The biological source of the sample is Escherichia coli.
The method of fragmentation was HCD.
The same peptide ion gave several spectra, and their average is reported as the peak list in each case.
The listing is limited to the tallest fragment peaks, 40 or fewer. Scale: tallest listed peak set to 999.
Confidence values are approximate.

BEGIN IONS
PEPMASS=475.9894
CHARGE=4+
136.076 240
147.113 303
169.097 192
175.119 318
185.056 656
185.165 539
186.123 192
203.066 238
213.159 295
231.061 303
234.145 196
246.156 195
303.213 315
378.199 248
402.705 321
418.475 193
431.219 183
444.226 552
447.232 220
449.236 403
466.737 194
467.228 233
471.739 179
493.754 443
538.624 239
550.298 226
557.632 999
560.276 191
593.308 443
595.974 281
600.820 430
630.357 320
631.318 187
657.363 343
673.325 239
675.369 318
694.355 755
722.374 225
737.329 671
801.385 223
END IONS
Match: DNGGDKLTIK[+58.0055]QSHAGSSK - 90%
Matched intensity: 14%
Backbone bonds with an ion: 6 of 17
Protein match: Thiosulfate-binding protein (cysP, P16700)
Order not shown by the fragments: N2-Q11, S12-H13, G15-S16
Fragment matches: {"y1": 147.113, "y2": 234.145, "y4": 378.199, "y5": 449.236, "y7": 673.325, "y17+++": 595.974, "y17++++": 447.232}